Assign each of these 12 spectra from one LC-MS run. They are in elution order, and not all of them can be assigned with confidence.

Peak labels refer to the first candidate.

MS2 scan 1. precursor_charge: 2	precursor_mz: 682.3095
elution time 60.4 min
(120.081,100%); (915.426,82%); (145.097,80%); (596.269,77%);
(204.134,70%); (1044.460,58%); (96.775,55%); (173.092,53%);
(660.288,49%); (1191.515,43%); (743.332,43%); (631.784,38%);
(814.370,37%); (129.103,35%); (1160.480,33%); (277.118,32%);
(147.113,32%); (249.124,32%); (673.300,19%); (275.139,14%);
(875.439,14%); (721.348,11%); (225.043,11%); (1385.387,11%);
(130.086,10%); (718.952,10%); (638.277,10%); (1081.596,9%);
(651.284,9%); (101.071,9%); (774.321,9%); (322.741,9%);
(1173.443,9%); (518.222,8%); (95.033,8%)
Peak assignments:
- 147.11: y1 +K
- 204.13: y2 +G
- 518.22: y4 +YE[Cation:Na]
- 743.33: y6 +PQ
- 814.37: y7 +A
- 915.43: y8 +T
- 1044.46: y9 +E
- 596.27: y10(2+) +F
- 631.78: y11(2+) +A
- 173.09: b2 +TA
- 1160.48: b10
- 129.10: y1-H2O
- 130.09: y1-NH3
- 145.10: a2
- 673.30: precursor-H2O(2+)
- 249.12: int(FE-CO)
- 277.12: int(FE)
- 101.07: Q immonium
- 120.08: F immonium
Candidate sequences:
1) TAFETAPQYEGK with a sodium ion in place of a proton (+21.982 Da) (unlocalised) (strong)
Organism: Escherichia coli

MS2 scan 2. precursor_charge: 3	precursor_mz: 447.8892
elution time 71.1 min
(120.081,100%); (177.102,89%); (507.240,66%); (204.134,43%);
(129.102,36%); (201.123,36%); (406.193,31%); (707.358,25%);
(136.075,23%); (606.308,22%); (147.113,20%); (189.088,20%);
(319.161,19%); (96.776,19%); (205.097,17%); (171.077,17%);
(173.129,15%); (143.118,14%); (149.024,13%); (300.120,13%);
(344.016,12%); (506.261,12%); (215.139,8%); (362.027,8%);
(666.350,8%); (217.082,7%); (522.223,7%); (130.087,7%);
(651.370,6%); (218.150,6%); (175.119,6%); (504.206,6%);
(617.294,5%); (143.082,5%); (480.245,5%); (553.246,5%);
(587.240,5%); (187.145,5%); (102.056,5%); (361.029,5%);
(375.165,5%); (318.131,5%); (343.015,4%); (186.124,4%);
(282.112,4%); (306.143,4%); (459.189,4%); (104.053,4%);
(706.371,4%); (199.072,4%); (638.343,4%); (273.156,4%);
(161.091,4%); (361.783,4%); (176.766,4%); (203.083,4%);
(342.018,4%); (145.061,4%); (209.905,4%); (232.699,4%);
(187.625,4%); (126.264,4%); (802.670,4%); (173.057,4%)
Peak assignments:
- 147.11: y1 +K
- 204.13: y2 +G
- 319.16: y3 +N[Deamidated]
- 406.19: y4 +S
- 507.24: y5 +T
- 606.31: y6 +V
- 707.36: y7 +T
- 205.10: b2 +GF
- 306.14: b3 +T
- 522.22: b5 +SE
- 129.10: y1-H2O
- 130.09: y1-NH3
- 186.12: y2-H2O
- 375.17: b4-H2O
- 504.21: b5-H2O
- 617.29: b6-H2O
- 177.10: a2
- 145.06: int(N[Deamidated]G-CO)
- 161.09: int(TS-CO)
- 171.08: int(TS-H2O)
- 173.06: int(N[Deamidated]G)
- 173.13: int(TV-CO)
- 187.15: int(IT-CO)
- 189.09: int(TS)
- 199.07: int(SE-H2O)
- 201.12: int(TV)
- 215.14: int(IT)
- 217.08: int(SE)
- 300.12: int(TSE-H2O)
- 318.13: int(TSE)
- 102.06: E immonium
- 120.08: F immonium
Candidate sequences:
1) GFTSEITVTSN[Deamidated]GK (very strong)
Formula: C57H92N14O23; Mass error: -0.2 ppm; Intensity explained: 75%; Bonds covered: 10 of 12; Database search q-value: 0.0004; Organism: Escherichia coli

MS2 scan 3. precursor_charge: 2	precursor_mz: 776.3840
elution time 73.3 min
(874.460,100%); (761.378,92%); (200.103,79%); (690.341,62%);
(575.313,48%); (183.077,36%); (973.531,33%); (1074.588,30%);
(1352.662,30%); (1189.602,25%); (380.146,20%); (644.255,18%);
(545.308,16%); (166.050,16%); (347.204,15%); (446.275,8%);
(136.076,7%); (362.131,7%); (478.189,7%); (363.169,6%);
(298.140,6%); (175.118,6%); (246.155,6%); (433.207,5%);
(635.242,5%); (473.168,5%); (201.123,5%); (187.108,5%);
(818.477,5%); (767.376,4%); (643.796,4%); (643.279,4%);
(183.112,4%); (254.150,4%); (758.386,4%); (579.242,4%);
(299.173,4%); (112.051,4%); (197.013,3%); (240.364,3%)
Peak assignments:
- 175.12: y1 +R
- 246.16: y2 +A
- 347.20: y3 +T
- 446.28: y4 +V
- 575.31: y5 +E
- 690.34: y6 +N[Deamidated]
- 761.38: y7 +A
- 874.46: y8 +L
- 973.53: y9 +V
- 1074.59: y10 +T
- 1189.60: y11 +D
- 1352.66: y12 +Y
- 200.10: b2 +AQ
- 363.17: b3 +Y
- 478.19: b4 +D
- 579.24: b5 +T
- 183.08: b2-NH3
- 767.38: precursor-H2O(2+)
- 183.11: int(TV-H2O)
- 201.12: int(TV)
- 380.15: int(YDT)
- 136.08: Y immonium
Candidate sequences:
1) AQYDTVLAN[Deamidated]EVTAR (very strong)
Formula: C66H106N18O25; Mass error: -2.7 ppm; Intensity explained: 84%; Bonds covered: 12 of 13; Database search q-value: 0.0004; Organism: Escherichia coli

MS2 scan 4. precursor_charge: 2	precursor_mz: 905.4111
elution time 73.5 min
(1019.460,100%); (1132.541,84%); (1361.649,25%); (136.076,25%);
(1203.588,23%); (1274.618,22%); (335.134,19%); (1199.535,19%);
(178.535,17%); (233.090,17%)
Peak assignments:
- 1019.46: y9
- 1132.54: y10 +L
- 1203.59: y11 +A
- 1274.62: y12 +A
- 1361.65: y13 +S
- 335.13: b3 +NGY
- 136.08: Y immonium
Candidate sequences:
1) NGYNSAALN[Deamidated]GDMNQALR (weak)
2) NGYNSAALNGDMN[Deamidated]QALR (very weak)

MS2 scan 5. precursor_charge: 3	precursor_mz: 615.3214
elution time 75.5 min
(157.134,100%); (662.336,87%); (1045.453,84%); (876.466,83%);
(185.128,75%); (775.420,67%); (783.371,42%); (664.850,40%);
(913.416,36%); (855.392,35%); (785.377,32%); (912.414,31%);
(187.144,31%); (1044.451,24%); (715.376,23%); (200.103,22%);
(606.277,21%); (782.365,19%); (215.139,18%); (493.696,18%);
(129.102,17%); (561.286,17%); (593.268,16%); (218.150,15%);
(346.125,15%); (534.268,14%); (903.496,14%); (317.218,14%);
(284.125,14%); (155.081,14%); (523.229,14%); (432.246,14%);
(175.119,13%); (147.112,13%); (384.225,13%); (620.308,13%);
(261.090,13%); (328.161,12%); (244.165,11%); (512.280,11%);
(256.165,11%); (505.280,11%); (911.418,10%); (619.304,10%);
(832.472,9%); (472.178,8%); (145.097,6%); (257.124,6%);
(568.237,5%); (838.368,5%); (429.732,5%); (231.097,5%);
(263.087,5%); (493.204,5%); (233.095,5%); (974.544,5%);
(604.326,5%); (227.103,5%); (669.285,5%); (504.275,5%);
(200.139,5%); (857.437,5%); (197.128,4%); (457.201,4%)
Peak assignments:
- 147.11: y1 +K
- 218.15: y2 +A
- 317.22: y3 +V
- 432.25: y4 +D
- 561.29: y5 +E
- 662.34: y6 +T
- 775.42: y7 +L
- 876.47: y8 +T
- 185.13: b2 +AL
- 256.17: b3 +A
- 384.23: b4 +Q
- 512.28: b5 +Q
- 855.39: b9
- 129.10: y1-H2O
- 200.14: y2-H2O
- 429.73: y8-H2O(2+)
- 838.37: b9-NH3
- 157.13: a2
- 187.14: int(IT-CO)
- 197.13: int(IT-H2O)
- 200.10: int(AQ)
- 215.14: int(IT)
- 231.10: int(TE)
- 257.12: int(QQ)
- 328.16: int(AQQ)
- 346.13: int(TED)
Candidate sequences:
1) ALAQQN[Deamidated]GGNITLTEDVAK (moderate)
2) ALAQQNGGN[Deamidated]ITLTEDVAK (very weak)
Organism: Escherichia coli

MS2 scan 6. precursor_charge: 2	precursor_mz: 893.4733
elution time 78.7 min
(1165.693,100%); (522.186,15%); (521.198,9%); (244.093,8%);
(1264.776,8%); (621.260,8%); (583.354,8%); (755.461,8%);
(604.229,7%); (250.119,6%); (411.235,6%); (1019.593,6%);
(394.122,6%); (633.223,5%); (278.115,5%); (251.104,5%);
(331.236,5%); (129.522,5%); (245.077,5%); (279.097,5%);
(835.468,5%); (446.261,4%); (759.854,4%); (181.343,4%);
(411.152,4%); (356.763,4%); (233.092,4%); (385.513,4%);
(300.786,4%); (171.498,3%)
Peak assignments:
- 331.24: y3 +AIK
- 446.26: y4 +D
- 755.46: y7 +PIV
- 1165.69: y11
- 583.35: y11(2+)
- 1264.78: y12 +V
- 279.10: b2 +N[Deamidated]Y
- 394.12: b3 +D
- 522.19: b4 +Q
- 621.26: b5 +V
- 604.23: b5-NH3
- 251.10: a2
- 244.09: int(DQ)
- 411.24: int(PANK)
Candidate sequences:
1) N[Deamidated]YDQVPANKPIVDAIK (moderate)

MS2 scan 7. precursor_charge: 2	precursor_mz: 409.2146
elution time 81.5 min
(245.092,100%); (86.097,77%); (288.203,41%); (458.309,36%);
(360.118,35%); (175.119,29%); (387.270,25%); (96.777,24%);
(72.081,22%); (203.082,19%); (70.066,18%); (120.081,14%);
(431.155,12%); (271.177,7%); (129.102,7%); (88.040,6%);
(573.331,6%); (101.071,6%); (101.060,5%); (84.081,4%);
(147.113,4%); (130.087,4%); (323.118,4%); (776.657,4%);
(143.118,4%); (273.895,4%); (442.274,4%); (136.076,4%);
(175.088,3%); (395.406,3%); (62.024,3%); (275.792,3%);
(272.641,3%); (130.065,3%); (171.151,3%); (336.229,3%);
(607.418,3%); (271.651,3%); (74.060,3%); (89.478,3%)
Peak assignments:
- 175.12: y1 +R
- 288.20: y2 +I
- 387.27: y3 +V
- 458.31: y4 +A
- 573.33: y5 +D
- 245.09: b2 +FN[Ammonia-loss]
- 360.12: b3 +D
- 431.16: b4 +A
- 271.18: y2-NH3
- 72.08: V immonium
- 86.10: L/I immonium
- 88.04: D immonium
- 120.08: F immonium
Candidate sequences:
1) FN[Ammonia-loss]DAVIR (moderate)

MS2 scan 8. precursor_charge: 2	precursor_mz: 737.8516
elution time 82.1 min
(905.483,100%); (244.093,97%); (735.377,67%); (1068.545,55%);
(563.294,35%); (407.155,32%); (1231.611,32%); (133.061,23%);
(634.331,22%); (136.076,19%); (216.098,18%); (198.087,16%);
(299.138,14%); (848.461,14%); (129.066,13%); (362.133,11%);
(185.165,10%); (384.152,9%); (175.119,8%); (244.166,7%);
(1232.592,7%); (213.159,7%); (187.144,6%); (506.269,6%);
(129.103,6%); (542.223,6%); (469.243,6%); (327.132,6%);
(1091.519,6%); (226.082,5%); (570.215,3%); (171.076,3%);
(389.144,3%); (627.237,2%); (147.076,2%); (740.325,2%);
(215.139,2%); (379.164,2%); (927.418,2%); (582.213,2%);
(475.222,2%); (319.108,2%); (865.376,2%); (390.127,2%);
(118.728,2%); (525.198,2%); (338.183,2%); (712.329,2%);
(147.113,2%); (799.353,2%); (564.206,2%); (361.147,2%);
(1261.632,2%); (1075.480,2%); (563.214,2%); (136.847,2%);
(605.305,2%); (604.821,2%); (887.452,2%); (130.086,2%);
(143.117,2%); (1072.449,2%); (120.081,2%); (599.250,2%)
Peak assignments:
- 175.12: y1 +R
- 338.18: y2 +Y
- 506.27: y4 +PA
- 563.29: y5 +G
- 634.33: y6 +A
- 735.38: y7 +T
- 848.46: y8 +I
- 905.48: y9 +G
- 1068.55: y10 +Y
- 1231.61: y11 +Y
- 244.09: b2 +N[Deamidated]Q
- 407.16: b3 +Y
- 570.22: b4 +Y
- 627.24: b5 +G
- 740.33: b6 +I
- 226.08: b2-H2O
- 389.14: b3-H2O
- 390.13: b3-NH3
- 216.10: a2
- 379.16: a3
- 542.22: a4
- 712.33: a6
- 129.07: int(AG)
- 187.14: int(IT-CO)
- 215.14: int(IT)
- 299.14: int(YY-CO)
- 327.13: int(YY)
- 384.15: int(YYG)
- 136.08: Y immonium
Candidate sequences:
1) N[Deamidated]QYYGITAGPAYR (strong)
2) NQ[Deamidated]YYGITAGPAYR (very weak)
Formula: C67H95N17O21; Mass error: -0.1 ppm; Intensity explained: 80%; Bonds covered: 10 of 12; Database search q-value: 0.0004; Organism: Escherichia coli

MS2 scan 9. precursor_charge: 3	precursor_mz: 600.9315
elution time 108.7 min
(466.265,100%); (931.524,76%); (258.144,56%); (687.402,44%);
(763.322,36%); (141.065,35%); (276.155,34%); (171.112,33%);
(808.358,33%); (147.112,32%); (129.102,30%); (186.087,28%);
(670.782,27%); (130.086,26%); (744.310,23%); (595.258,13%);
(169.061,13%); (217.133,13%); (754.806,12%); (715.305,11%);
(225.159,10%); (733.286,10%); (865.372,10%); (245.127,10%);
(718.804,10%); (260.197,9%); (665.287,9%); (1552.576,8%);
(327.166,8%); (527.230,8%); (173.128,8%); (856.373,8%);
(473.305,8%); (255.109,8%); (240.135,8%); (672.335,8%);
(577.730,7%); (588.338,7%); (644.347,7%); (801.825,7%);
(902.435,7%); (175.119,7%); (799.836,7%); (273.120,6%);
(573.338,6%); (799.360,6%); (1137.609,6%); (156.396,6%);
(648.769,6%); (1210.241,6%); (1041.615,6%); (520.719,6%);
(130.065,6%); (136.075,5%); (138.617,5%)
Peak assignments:
- 147.11: y1 +K
- 276.16: y2 +E
- 715.31: y12(2+)
- 808.36: y14(2+) +SV
- 865.37: y15(2+) +N
- 186.09: b2 +AN
- 273.12: b3 +S
- 129.10: y1-H2O
- 130.09: y1-NH3
- 258.14: y2-H2O
- 799.84: y14-NH3(2+)
- 856.37: y15-H2O(2+)
- 169.06: b2-NH3
- 255.11: b3-H2O
- 245.13: a3
- 595.26: precursor-NH3(3+)
Candidate sequences:
1) ANSVDTVMGPLTWDEK + a calcium ion in place of two protons (+37.947 Da) (site open) (weak)

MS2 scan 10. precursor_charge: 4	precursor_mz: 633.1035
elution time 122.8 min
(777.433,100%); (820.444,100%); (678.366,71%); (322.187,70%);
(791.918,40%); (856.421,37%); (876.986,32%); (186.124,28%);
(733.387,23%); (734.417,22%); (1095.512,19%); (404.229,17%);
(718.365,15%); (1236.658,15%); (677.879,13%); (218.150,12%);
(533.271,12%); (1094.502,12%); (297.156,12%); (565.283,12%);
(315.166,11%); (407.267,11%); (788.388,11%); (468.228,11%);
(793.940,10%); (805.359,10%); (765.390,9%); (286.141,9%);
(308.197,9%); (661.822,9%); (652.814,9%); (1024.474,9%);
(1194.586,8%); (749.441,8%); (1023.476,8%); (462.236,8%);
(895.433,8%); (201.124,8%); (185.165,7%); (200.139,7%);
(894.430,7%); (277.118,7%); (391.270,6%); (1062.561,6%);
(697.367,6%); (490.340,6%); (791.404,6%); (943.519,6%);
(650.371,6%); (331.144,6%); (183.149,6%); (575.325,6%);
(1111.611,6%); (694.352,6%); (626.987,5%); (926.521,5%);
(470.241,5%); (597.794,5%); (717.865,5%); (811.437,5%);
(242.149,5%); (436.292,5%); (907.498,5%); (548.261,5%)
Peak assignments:
- 218.15: y2 +AK
- 404.23: y3 +W
- 533.27: y4 +E
- 733.39: y6 +TV
- 943.52: y8 +PI
- 1111.61: y10 +PA
- 677.88: y12(2+) +SR
- 734.42: y13(2+) +I
- 820.44: y15(2+) +GD
- 876.99: y16(2+) +I
- 926.52: y17(2+) +V
- 468.23: b4
- 565.28: b5 +P
- 678.37: b6 +I
- 777.43: b7 +V
- 1062.56: b10 +IGD
- 793.94: b15(2+)
- 200.14: y2-H2O
- 201.12: y2-NH3
- 811.44: y15-H2O(2+)
- 650.37: a6
- 749.44: a7
- 286.14: int(IGD)
- 308.20: int(PPI)
- 407.27: int(PPIV)
- 436.29: int(KPPI)
Candidate sequences:
1) C[Pyro-carbamidomethyl]VKPPIVIGDISRPAPITVEWAK (moderate)

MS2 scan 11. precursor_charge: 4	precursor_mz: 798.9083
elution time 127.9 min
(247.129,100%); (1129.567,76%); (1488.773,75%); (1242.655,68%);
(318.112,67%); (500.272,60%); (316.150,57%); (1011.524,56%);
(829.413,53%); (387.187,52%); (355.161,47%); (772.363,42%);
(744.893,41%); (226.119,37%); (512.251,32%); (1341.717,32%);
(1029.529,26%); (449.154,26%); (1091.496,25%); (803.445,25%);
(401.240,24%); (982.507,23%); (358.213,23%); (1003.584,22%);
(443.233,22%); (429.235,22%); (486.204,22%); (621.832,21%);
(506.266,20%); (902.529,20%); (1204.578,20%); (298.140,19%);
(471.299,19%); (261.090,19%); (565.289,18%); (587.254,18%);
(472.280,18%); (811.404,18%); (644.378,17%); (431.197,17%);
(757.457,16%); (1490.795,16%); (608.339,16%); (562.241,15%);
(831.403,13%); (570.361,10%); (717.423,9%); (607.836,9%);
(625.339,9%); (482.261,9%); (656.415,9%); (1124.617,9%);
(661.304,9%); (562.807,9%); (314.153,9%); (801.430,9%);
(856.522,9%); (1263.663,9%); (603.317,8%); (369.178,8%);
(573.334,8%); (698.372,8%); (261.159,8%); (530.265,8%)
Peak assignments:
- 247.13: y2 +VE
- 717.42: y6
- 902.53: y8 +GK
- 1003.58: y9 +T
- 1263.66: y11 +EM
- 1488.77: y13 +PQ
- 744.89: y13(2+)
- 801.43: y14(2+) +I
- 316.15: b3 +LSD
- 429.24: b4 +I
- 500.27: b5 +A
- 698.37: b7 +PT
- 829.41: b8 +M
- 1029.53: b10 +LS
- 298.14: b3-H2O
- 482.26: b5-H2O
- 811.40: b8-H2O
- 1011.52: b10-H2O
- 401.24: a4
- 472.28: a5
- 318.11: int(GME)
- 355.16: int(PQE)
- 358.21: int(PLF)
- 387.19: int(SDIA)
- 431.20: int(GMEI)
- 443.23: int(PTML)
- 449.15: int(MGME)
- 471.30: int(PLFI)
- 486.20: int(PQEM)
- 530.27: int(PTMLS)
- 570.36: int(PLFIV)
- 587.25: int(PQEMT)
Candidate sequences:
1) LSDIAPTMLSLMGMEIPQEMTGKPLFIVE isolated at M+1 (strong)
Formula: C142H235N31O43S4; Intensity explained: 60%; Bonds covered: 13 of 28; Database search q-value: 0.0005; Organism: Escherichia coli

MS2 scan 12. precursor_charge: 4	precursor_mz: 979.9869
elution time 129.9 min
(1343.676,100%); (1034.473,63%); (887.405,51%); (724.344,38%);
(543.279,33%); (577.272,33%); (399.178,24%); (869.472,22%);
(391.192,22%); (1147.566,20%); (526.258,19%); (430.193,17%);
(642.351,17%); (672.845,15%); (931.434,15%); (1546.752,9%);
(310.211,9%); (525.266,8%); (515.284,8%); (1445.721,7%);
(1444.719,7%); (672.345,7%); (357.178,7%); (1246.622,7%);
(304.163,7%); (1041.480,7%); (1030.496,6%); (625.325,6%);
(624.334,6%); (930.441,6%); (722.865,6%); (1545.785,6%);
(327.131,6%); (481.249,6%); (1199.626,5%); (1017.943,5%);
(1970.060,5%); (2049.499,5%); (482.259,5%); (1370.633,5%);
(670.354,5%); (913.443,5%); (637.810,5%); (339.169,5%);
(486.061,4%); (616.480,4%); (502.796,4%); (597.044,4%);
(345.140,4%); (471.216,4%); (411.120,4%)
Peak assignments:
- 304.16: y2 +ER
- 391.19: y3 +S
- 577.27: y4 +W
- 724.34: y5 +F
- 887.41: y6 +Y
- 1034.47: y7 +F
- 1147.57: y8 +L
- 1246.62: y9 +V
- 1343.68: y10 +P
- 672.35: y10(2+)
- 1444.72: y11 +T
- 722.87: y11(2+)
- 1545.79: y12 +T
- 430.19: b4
- 543.28: b5 +I
- 642.35: b6 +V
- 869.47: b8 +NI
- 525.27: b5-H2O
- 526.26: b5-NH3
- 624.33: b6-H2O
- 625.33: b6-NH3
- 515.28: a5
- 310.21: int(PVL)
- 327.13: int(EQS-H2O)
- 339.17: int(ENI-H2O)
- 345.14: int(EQS)
- 357.18: int(ENI)
- 672.85: y10(2+) iso1
- 1445.72: y11 iso1
Candidate sequences:
1) SVENIVNINESNLQQVLEQSMTTPVLFYFWSER isolated at M+2 (moderate)
2) SVENIVNINESN[Deamidated]LQQVLEQSMTTPVLFYFWSER isolated at M+1 (very weak)
3) SVENIVNIN[Deamidated]ESNLQQVLEQSMTTPVLFYFWSER isolated at M+1 (very weak)
Organism: Escherichia coli

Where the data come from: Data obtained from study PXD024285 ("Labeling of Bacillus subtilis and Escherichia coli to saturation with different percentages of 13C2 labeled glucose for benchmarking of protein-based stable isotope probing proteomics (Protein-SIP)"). Organisms in this study: Escherichia coli and Bacillus subtilis subsp. subtilis 6051-HGW. Cell pellets lysed in SDS/DTT buffer at 95 °C, FASP tryptic digestion; 400-800 ng peptides on C18 precolumn and 50 cm PepMap C18 column, 140 min gradient, Q Exactive Plus, MS1 resolution 70,000, data-dependent MS/MS. Experimental condition: strain: K12; material: cells; medium: M9 minimal medium with glucose; treatment: glucose-2-13C labeling; dose: 0% 13C2 glucose (natural abundance). The sample was digested using trypsin. The spectra come from Q Exactive Plus, and fragmentation was by HCD.